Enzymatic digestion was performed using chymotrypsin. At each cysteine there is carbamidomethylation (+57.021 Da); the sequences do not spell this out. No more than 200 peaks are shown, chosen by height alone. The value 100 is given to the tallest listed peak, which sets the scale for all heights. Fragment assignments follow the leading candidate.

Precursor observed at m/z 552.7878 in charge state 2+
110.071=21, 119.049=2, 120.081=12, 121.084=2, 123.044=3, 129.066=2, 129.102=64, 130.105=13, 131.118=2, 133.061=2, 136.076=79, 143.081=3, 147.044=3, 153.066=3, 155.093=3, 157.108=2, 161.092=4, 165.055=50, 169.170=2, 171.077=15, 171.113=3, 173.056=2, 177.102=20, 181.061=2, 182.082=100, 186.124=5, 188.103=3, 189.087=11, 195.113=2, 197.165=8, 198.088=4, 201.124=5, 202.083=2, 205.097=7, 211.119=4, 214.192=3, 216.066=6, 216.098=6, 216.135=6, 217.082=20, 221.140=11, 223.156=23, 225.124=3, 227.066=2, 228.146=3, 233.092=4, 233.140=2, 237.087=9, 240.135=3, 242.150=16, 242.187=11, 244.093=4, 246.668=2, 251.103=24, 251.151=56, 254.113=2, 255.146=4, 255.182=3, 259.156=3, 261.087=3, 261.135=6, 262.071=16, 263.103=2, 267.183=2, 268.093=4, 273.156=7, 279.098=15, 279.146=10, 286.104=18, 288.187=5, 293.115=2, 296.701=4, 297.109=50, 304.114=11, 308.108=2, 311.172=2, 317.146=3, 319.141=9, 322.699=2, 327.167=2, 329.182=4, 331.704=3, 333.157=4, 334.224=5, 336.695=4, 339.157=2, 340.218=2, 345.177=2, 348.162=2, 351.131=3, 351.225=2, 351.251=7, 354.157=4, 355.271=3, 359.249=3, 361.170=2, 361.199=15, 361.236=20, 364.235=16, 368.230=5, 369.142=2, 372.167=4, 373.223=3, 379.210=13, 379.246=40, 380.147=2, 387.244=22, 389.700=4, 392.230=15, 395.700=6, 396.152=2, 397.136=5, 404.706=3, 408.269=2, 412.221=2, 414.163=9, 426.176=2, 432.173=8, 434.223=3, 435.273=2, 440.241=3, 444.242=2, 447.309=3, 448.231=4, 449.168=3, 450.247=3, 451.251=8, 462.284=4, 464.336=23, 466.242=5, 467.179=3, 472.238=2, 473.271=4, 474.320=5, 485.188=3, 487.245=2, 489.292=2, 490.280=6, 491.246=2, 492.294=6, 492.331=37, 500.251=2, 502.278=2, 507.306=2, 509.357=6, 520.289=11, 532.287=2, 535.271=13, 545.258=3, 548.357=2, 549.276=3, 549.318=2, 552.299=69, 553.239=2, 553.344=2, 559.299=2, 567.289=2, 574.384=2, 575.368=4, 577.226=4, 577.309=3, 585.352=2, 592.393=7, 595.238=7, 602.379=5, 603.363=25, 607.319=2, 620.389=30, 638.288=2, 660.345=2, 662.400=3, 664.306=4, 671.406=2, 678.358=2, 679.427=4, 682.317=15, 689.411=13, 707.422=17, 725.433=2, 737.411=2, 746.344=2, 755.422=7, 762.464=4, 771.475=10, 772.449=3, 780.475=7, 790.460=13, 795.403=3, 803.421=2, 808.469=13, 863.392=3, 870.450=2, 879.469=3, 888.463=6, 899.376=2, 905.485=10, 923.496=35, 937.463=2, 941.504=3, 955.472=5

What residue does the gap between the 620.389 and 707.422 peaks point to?
Delta = 87.033; match: serine (S) (residue mass 87.032).

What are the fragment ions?
y1 (182.082) | y2 (297.109) | y4 (485.188) | y7 (863.392) | b2 (242.187) | b3 (379.246) | b4 (492.331) | b4 2+ (246.668) | b5 (620.389) | b6 (707.422) | b7 (808.469) | b8 (923.496) | y2-H2O (279.098) | y3-H2O (380.147) | y4-H2O (467.179) | y5-H2O (595.238) | b3-H2O (361.236) | b4-H2O (474.320) | b5-H2O (602.379) | b5-NH3 (603.363) | b6-H2O (689.411) | b7-H2O (790.460) | b8-H2O (905.485) | a2 (214.192) | a3 (351.251) | a4 (464.336) | a5 (592.393) | a6 (679.427) | a7 (780.475) | internal-ST-CO (161.092) | internal-ST-H2O (171.077) | internal-QS-CO (188.103) | internal-ST (189.087) | internal-QS-H2O (198.088) | internal-QS (216.098) | internal-TD (217.082) | internal-LH-CO (223.156) | internal-IQ (242.150) | internal-LH (251.151) | internal-STD-H2O (286.104) | internal-STD (304.114) | internal-IQS-H2O (311.172) | internal-QST (317.146) | internal-IQS (329.182) | internal-LHI (364.235) | internal-HIQ (379.210) | internal-QSTD (432.173) | internal-HIQS (466.242) | internal-LHIQ (492.294) | imm. H (110.071) | imm. Y (136.076)

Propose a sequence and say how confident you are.
1. KLHIQSTDY [almost certain, 99%]

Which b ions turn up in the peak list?
b2, b3, b4, b5, b6, b7 and b8.